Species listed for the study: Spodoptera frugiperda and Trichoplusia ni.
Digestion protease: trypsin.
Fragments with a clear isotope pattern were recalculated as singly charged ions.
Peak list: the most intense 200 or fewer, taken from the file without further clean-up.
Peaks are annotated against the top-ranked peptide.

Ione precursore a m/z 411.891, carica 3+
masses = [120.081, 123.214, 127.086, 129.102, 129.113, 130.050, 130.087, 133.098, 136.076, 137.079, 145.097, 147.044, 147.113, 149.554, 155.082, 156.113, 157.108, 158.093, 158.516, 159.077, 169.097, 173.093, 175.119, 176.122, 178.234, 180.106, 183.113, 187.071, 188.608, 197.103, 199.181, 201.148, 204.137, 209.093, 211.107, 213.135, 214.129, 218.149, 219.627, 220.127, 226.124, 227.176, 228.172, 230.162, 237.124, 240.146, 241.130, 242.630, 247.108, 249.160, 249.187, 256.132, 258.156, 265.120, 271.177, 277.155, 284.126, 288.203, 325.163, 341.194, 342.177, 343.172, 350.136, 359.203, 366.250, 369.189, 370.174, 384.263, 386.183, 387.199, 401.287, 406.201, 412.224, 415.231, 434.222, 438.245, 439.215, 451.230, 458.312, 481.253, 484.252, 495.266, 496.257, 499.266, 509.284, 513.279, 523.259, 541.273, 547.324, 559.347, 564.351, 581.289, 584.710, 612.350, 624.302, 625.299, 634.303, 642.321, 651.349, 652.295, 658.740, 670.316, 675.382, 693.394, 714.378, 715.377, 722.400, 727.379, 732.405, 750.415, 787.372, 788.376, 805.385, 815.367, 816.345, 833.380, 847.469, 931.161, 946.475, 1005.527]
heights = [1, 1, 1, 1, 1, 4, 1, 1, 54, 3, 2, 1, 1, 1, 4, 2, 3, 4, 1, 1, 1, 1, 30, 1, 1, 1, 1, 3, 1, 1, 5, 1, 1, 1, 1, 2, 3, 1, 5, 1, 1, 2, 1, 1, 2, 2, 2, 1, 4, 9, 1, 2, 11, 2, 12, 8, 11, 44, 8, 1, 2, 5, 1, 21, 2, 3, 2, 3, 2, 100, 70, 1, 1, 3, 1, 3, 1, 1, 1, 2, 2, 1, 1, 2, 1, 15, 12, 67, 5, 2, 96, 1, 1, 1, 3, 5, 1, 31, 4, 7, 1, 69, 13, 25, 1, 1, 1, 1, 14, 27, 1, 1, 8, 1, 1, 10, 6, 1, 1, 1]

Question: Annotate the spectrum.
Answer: int PG-CO 127.086, a(1) 129.113, immonium Y 136.076, immonium Y M+1 137.079, int PG 155.082, y(1)-H2O 157.108, y(1)-NH3 158.093, int GE-CO 159.077, y(1) 175.119, y(1) M+1 176.122, int GE 187.071, int LI-CO 199.181, y(3)^2 201.148, int LI 227.176, a(2) 230.162, b(2)-H2O 240.146, b(2)-NH3 241.130, b(4)^2 242.630, int YL-CO 249.160, b(2) 258.156, y(2)-NH3 271.177, int YL 277.155, int EPG 284.126, y(2) 288.203, int GEY 350.136, a(3) 359.203, b(3)-H2O 369.189, b(3)-NH3 370.174, y(3)-NH3 384.263, b(3) 387.199, y(3) 401.287, y(7)-H2O^2 415.231, b(4) 484.252, a(5) 513.279, b(5)-H2O 523.259, b(5) 541.273, y(4)-NH3 547.324, y(4) 564.351, a(6) 642.321, b(6) 670.316, y(5)-H2O 675.382, y(5) 693.394, y(6)-H2O 732.405, y(6) 750.415, a(7) 805.385, b(7)-H2O 815.367, b(7)-NH3 816.345, b(7) 833.380, y(7) 847.469

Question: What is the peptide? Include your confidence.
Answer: RTEPGEYLIR 0.99